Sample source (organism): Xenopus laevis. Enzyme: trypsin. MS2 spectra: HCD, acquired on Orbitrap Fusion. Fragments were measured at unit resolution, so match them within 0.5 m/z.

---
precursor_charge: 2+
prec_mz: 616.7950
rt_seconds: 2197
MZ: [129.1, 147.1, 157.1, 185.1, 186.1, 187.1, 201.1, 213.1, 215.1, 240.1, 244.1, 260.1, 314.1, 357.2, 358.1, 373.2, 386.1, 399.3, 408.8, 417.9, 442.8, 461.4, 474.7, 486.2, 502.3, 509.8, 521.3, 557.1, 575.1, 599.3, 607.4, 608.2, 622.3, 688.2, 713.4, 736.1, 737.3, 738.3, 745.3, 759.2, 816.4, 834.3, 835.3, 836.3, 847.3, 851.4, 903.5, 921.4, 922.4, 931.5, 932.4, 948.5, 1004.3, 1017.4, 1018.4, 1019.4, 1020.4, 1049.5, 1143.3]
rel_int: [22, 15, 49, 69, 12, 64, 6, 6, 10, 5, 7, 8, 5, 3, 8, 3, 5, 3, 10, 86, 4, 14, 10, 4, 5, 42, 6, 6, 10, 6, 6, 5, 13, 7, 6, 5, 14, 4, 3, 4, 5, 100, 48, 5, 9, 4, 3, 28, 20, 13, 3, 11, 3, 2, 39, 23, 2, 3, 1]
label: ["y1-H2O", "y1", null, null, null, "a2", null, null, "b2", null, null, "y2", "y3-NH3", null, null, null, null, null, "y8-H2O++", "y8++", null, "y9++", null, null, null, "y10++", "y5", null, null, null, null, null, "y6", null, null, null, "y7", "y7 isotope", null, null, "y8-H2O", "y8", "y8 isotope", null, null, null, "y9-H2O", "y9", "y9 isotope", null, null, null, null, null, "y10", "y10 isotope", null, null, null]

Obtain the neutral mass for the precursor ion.
(m/z − 1.00728) × 2 = 1231.575 Da.

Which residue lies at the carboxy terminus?
Lysine, K.

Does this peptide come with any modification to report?
No.

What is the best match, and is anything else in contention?
DVPSPDTCSAIK
Est. probability: 0.99
Runners-up: none in contention